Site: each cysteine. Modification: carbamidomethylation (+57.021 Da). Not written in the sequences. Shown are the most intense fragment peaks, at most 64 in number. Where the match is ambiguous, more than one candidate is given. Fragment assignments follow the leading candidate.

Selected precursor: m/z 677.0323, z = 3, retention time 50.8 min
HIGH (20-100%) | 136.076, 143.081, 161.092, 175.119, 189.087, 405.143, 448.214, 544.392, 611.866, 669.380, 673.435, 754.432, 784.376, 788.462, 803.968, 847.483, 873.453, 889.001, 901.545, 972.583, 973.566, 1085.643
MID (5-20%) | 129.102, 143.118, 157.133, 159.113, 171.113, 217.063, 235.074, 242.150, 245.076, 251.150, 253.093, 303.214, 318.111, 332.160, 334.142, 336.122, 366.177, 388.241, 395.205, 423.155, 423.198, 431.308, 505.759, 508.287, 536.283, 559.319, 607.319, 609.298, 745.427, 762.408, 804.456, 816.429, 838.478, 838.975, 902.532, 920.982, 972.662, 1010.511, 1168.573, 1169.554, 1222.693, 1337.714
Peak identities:
- 175.12: y1+
- 303.21: y2+
- 431.31: y3+
- 544.39: y4+
- 673.44: y5+
- 788.46: y6+
- 901.55: y7+
- 972.58: y8+
- 611.87: y10++
- 669.38: y11++
- 754.43: y13++
- 803.97: y14++
- 847.48: y15++
- 189.09: b2+
- 336.12: b3+
- 423.16: b4+
- 745.43: y13-H2O++
- 838.48: y15-H2O++
- 838.98: y15-NH3++
- 318.11: b3-H2O+
- 405.14: b4-H2O+
- 161.09: a2+
- 143.12: internal GI-CO
- 171.11: internal GI
- 217.06: internal M[Oxidation]S-H2O
- 235.07: internal M[Oxidation]S
- 245.08: internal DE
- 251.15: internal HL
- 253.09: internal DH
- 334.14: internal M[Oxidation]SV
- 366.18: internal IDH
- 423.20: internal GIDH
Sequence: STM[Oxidation]SVGIDHLALDEIKKR [0.99]
Elemental formula: C86H149N25O29S
Theoretical neutral mass: 2028.0674 Da
Matched intensity: 57%
Precursor neutral mass: 2028.075 Da
Residues the ladder does not order: S1-T2, G6-I7, H9-L10

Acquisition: The sample is from Homo sapiens. Sample conditions: clinical group: histologically normal; time: fetal; material: liver; extract: basic reversed-phase peptide fractionation; method: basic reversed-phase fractionation, LTQ Orbitrap Elite; fraction: 34. The fragmentation method was HCD.